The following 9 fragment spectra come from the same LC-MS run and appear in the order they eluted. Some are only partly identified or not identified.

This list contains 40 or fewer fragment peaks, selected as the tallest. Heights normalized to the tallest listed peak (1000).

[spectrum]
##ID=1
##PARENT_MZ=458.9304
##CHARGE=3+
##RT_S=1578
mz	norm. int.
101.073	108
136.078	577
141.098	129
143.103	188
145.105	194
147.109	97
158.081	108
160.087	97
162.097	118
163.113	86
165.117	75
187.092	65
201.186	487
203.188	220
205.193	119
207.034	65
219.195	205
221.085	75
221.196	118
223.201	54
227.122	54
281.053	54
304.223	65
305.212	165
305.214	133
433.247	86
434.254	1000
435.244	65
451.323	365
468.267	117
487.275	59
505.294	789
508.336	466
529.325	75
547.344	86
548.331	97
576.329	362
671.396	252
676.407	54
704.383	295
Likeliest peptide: (itraq8)-EAAQYGK(itraq8) (firm)
Ion assignments:
| m/z | ion |
|---|---|
| 136.078 | imm(Y) |
| 305.212 | tag ion |
| 434.254 | b1 |
| 451.323 | y1 |
| 487.275 | b2-H2O |
| 505.294 | b2 |
| 508.336 | y2 |
| 548.331 | a3 |
| 576.329 | b3 |
| 671.396 | y3 |
| 704.383 | b4 |

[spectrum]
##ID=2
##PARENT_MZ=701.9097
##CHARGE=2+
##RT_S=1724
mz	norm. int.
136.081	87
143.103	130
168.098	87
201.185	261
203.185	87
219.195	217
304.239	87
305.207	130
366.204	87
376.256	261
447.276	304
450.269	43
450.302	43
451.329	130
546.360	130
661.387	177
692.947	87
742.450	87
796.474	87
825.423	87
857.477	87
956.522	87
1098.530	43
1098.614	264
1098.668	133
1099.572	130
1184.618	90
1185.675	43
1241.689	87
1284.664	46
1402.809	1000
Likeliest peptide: (itraq8)-AAVDYQK(itraq8) (good)
Ion assignments:
| m/z | ion |
|---|---|
| 376.256 | b1 |
| 451.329 | y1 |
| 546.360 | b3 |
| 661.387 | b4 |
| 742.450 | y3 |
| 857.477 | y4 |

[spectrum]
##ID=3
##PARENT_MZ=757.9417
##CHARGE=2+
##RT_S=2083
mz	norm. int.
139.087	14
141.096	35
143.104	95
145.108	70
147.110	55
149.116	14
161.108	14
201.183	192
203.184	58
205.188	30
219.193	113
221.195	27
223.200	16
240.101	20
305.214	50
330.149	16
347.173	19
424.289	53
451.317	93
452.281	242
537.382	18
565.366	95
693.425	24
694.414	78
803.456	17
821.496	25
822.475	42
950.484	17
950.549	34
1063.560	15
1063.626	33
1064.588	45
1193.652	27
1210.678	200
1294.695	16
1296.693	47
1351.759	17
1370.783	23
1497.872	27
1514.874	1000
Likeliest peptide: (itraq8)-FLEQQNK(itraq8) (tentative)
Ion assignments:
| m/z | ion |
|---|---|
| 305.214 | tag ion |
| 424.289 | a1 |
| 451.317 | y1 |
| 452.281 | b1 |
| 537.382 | a2 |
| 565.366 | b2 |
| 693.425 | y3 |
| 694.414 | b3 |
| 821.496 | y4 |
| 822.475 | b4 |
| 950.549 | b5 |
| 1063.626 | y6 |
| 1064.588 | b6 |

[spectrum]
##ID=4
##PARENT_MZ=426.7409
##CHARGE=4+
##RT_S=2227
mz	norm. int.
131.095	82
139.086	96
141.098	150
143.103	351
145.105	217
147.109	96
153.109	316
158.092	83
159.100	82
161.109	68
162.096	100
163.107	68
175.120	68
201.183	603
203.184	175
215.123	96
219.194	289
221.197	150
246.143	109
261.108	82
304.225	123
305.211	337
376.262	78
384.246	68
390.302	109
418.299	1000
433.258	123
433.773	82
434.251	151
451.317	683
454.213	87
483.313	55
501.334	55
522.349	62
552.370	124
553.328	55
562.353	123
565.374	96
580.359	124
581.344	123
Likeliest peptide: (itraq8)-LTTDFGNAEK(itraq8) (good)
Ion assignments:
| m/z | ion |
|---|---|
| 305.211 | tag ion |
| 390.302 | a1 |
| 418.299 | b1 |
| 451.317 | y1 |
| 501.334 | b2-H2O |
| 562.353 | y2-H2O |
| 580.359 | y2 |

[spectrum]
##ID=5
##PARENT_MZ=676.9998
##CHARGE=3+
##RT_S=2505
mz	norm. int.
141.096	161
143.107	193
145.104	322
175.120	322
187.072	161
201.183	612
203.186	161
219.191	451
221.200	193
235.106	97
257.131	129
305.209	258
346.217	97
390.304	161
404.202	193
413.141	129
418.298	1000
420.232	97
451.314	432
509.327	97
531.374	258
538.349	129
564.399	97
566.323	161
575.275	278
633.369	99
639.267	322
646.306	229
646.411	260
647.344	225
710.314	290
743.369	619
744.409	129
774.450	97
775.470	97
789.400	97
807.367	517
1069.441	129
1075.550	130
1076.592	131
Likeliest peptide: (itraq8)-ILDQGEDFPASEM(ox)TR (firm)
Ion assignments:
| m/z | ion |
|---|---|
| 175.120 | y1 |
| 390.304 | a1 |
| 418.298 | b1 |
| 531.374 | b2 |
| 575.275 | y5-CH4SO |
| 639.267 | y5 |
| 646.411 | b3 |
| 710.314 | y6 |
| 743.369 | y7-CH4SO |
| 807.367 | y7 |
| 1069.441 | y9 |
| 1075.550 | b7 |

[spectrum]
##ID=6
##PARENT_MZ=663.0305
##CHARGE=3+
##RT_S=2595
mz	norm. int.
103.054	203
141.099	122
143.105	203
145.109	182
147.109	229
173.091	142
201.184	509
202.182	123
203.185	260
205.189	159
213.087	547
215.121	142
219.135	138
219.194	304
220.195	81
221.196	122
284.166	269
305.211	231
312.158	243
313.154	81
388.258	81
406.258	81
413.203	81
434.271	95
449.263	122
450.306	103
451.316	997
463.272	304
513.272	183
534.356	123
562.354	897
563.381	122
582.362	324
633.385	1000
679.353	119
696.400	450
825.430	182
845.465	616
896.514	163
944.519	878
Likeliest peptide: (itraq8)-TGVAPDVFAENMK(itraq8) (firm)
Ion assignments:
| m/z | ion |
|---|---|
| 213.087 | internal PD |
| 305.211 | tag ion |
| 406.258 | b1 |
| 451.316 | y1 |
| 513.272 | y6-H2O(2+) |
| 534.356 | a3 |
| 562.354 | b3 |
| 582.362 | y2 |
| 633.385 | b4 |
| 696.400 | y3 |
| 825.430 | y4 |
| 845.465 | b6 |
| 944.519 | b7 |

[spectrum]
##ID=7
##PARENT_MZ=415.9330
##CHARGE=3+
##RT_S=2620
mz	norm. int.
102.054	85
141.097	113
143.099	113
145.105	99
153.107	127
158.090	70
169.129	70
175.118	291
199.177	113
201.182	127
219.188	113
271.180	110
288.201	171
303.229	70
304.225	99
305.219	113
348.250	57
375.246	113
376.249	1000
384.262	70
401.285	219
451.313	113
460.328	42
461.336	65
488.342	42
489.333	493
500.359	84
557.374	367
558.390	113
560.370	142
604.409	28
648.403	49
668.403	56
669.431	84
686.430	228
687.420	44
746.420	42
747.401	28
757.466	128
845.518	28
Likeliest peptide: (itraq8)-ALAEGVLLR (firm)
Ion assignments:
| m/z | ion |
|---|---|
| 102.054 | imm(E) |
| 158.090 | y1-NH3 |
| 175.118 | y1 |
| 271.180 | y2-NH3 |
| 288.201 | y2 |
| 348.250 | a1 |
| 376.249 | b1 |
| 384.262 | y3-NH3 |
| 401.285 | y3 |
| 461.336 | a2 |
| 489.333 | b2 |
| 500.359 | y4 |
| 557.374 | y5 |
| 560.370 | b3 |
| 668.403 | y6-H2O |
| 686.430 | y6 |
| 746.420 | b5 |
| 757.466 | y7 |
| 845.518 | b6 |

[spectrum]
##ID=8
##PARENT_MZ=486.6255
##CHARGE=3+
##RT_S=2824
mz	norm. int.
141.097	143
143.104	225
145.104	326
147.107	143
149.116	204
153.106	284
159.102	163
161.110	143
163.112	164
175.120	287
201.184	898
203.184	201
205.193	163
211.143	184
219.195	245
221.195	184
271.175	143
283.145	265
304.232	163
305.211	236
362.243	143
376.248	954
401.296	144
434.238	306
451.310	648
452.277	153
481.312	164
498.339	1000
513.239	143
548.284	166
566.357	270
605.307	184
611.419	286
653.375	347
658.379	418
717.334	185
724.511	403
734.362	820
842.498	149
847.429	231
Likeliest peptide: (itraq8)-ENGELLPILR (good)
Ion assignments:
| m/z | ion |
|---|---|
| 175.120 | y1 |
| 271.175 | y2-NH3 |
| 305.211 | tag ion |
| 481.312 | y4-NH3 |
| 498.339 | y4 |
| 611.419 | y5 |
| 717.334 | b4-NH3 |
| 724.511 | y6 |
| 734.362 | b4 |

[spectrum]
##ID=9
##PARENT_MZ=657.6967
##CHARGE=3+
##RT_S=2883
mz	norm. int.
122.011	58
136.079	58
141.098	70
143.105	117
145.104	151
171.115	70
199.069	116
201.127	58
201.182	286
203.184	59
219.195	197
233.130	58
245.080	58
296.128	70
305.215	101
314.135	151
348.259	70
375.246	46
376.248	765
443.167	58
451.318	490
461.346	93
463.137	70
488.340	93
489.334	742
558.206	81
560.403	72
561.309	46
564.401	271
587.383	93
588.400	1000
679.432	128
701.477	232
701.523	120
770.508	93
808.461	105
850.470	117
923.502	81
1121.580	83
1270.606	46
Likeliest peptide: (itraq8)-AIVIC(mmts)PTDEDLK(itraq8) (firm)
Ion assignments:
| m/z | ion |
|---|---|
| 314.135 | internal PTD |
| 348.259 | a1 |
| 376.248 | b1 |
| 451.318 | y1 |
| 461.346 | a2 |
| 489.334 | b2 |
| 558.206 | internal PTDED |
| 560.403 | a3 |
| 561.309 | y7(2+) |
| 564.401 | y2 |
| 588.400 | b3 |
| 679.432 | y3 |
| 701.477 | b4 |
| 808.461 | y4 |
| 850.470 | b5 |
| 923.502 | y5 |
| 1121.580 | y7 |
| 1270.606 | y8 |

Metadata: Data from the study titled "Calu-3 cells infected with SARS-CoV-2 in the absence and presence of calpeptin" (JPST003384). The biological source of the sample is Homo sapiens. Sample details: strain: Calu-3; material: cells. Proteolytic enzyme: trypsin. The experiment used TripleTOF 5600 as its mass spectrometer.